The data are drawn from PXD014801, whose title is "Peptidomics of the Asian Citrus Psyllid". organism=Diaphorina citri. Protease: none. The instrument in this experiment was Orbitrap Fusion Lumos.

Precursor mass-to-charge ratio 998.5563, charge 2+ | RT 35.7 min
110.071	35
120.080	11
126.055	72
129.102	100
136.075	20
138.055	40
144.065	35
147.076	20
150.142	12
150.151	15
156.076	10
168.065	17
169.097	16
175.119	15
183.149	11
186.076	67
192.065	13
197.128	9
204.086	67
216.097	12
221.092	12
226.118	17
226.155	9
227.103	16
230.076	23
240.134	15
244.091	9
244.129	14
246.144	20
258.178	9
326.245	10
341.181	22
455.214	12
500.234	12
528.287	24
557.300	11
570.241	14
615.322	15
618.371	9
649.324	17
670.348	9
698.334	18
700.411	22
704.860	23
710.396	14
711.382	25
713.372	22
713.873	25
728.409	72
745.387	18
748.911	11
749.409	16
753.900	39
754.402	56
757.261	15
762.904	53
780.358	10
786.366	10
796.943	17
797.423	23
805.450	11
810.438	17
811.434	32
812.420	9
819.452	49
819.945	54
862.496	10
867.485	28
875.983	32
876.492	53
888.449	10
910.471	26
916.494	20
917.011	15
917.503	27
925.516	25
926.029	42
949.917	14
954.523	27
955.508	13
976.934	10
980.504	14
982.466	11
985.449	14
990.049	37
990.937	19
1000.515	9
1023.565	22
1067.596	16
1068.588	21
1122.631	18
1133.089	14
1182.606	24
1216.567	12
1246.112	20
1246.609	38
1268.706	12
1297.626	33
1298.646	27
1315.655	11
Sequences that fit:
1) QRKDSIPEIDDKVILVQ [99%]
PTMs: none
Molecular formula: C87H150N24O29
Calculated monoisotopic mass: 1995.1001 Da
Share of listed intensity explained: 39%
Bond coverage: 11 of 16
Precursor neutral mass: 1995.098 Da
Stretches of unproven order: Q1-D4, P7-I9
What each peak is:
b6+	728.409
b13-NH3++	754.402
b13++	762.904
b15++ iso1	876.492
b14++	819.452
y16-NH3++	926.029
b13-H2O++	753.900
precursor-NH3++	990.049
b11+	1297.626
b15++	875.983
b15-NH3++	867.485
b16++	925.516
b12++ iso1	713.873
b6-NH3+	711.382
b10+	1182.606
b4+	528.287
b12-NH3++	704.860
a6+	700.411
b12++	713.372
y1+	147.076
y2+	246.144
internal PEIDDK	698.334
b11++	649.324
b14-H2O++	810.438
b9+	1067.596
b16-NH3++	917.011
b5+	615.322
internal PEIDD	570.241
b6-H2O+	710.396
y11+	1268.706
internal PEID	455.214
internal VIL	326.245